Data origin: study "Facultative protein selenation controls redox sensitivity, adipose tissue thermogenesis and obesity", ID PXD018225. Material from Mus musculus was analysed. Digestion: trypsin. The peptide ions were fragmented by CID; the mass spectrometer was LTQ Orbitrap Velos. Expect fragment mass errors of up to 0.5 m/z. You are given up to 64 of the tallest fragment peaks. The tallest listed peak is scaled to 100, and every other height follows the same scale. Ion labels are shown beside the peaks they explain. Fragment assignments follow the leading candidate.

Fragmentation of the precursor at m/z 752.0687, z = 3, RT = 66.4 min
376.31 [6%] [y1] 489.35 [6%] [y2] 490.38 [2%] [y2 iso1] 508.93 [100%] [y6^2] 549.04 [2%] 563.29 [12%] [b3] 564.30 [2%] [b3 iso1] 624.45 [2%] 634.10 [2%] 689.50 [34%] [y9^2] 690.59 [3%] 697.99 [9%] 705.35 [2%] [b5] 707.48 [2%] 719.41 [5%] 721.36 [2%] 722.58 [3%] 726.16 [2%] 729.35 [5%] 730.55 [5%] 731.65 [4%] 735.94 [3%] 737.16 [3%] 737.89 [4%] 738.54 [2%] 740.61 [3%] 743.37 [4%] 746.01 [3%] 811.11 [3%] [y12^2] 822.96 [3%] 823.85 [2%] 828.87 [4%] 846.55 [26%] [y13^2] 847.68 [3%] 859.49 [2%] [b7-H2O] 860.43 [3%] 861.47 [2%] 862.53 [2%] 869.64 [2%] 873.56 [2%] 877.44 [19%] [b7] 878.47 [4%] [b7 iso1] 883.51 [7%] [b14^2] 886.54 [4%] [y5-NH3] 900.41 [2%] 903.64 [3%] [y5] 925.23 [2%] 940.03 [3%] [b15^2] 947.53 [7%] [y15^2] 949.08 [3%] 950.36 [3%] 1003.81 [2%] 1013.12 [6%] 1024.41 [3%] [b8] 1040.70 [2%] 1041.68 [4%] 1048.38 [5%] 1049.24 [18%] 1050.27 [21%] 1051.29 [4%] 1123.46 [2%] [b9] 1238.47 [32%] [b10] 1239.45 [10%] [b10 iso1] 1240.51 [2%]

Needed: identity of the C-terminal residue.
Lysine, symbol K.

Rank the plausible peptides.
1. [TMT6plex]-MSDAAGDFVDIREEIK[TMT6plex] (99%)

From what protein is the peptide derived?
Unconventional prefoldin RPB5 interactor (Uri1, Q3TLD5), residues 149 to 164.

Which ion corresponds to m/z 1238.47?
m/z: 1238.47 | Ion: b10 | Description: the first 10 residues (MSDAAGDFVD), charge 1+